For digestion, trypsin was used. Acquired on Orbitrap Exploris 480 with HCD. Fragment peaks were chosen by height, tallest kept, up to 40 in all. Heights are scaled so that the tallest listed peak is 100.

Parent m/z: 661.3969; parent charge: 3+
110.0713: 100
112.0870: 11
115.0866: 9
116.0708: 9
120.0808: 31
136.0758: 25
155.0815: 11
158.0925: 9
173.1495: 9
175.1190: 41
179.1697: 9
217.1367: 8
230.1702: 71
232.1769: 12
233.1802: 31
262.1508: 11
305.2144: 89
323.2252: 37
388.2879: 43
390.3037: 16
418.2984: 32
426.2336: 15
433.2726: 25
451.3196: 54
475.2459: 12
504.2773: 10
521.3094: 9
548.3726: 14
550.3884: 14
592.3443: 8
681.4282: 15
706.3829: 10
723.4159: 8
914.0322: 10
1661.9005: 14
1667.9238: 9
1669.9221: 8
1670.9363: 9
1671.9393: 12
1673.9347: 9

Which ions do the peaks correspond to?
305.2144 = whole tag; 451.3196 = y1; 418.2984 = b1; 136.0758 = immonium Y; 390.3037 = a1; 681.4282 = y3; 550.3884 = y2; 706.3829 = b4; 521.3094 = b2; 592.3443 = b3

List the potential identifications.
(tmtpro)-ICANK(tmtpro)YMVK(tmtpro) (almost certain, 99%)

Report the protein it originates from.
Ribosomal protein uL16-like (RPL10L, Q96L21), residues 70 to 78 (not unique: other genes encoding it, 1).

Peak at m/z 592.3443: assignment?
mz=592.3443; ion=b3; description=the first 3 residues (ICA), charge 1+

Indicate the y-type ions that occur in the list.
y1, y2 and y3.